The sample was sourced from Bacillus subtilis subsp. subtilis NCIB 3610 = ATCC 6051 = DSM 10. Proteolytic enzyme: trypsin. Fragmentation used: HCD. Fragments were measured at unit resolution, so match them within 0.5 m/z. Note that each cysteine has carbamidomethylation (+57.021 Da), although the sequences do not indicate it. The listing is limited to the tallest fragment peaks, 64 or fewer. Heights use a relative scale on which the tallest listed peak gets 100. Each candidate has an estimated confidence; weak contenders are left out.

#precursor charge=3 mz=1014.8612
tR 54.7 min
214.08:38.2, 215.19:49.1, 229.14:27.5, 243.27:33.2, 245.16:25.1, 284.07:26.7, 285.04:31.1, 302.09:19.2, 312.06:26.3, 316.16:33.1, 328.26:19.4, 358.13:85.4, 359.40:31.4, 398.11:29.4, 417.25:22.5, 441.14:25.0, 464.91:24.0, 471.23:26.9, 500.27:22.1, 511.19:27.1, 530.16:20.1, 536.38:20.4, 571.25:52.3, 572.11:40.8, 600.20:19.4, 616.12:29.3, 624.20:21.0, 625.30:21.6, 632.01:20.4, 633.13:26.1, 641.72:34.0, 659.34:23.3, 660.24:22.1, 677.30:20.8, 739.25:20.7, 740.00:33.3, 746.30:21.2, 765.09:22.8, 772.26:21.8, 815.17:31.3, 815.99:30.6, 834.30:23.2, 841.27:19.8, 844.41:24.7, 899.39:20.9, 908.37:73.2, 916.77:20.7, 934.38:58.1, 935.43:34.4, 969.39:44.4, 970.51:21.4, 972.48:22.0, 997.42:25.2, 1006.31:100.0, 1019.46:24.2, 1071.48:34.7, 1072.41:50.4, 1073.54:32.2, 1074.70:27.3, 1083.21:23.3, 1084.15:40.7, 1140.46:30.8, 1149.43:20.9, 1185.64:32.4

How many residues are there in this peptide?
Its length is 28 residues.

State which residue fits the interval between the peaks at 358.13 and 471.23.
The spacing comes out at 113.10. That corresponds to leucine or isoleucine (L/I), residue mass 113.08.

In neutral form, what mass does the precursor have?
3041.562 Da, calculated as (m/z − 1.00728) × 3.

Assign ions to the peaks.
358.13 y3; 471.23 y4; 659.34 y6; 772.26 y7; 500.27 y9++; 1185.64 y11; 677.30 y13++; 841.27 y16++; 1083.21 y20++; 746.30 y21+++; 934.38 y26+++; 625.30 b11++; 739.25 b13++; 312.06 b3-H2O; 441.14 b4-H2O; 215.19 a2; 302.09 a3; 243.27 b2 or y2-H2O

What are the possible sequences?
ELSEFSNANKEIDLVAPGENILSTLPNK
Conf.: 99%

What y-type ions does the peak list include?
y3, y4, y6, y7, y9, y11, y13, y16, y20, y21 and y26.

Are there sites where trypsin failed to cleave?
missed=1; after K10.

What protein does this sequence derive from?
Major intracellular serine protease (isp, P11018), residues 210 to 237.

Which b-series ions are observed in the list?
b11 and b13.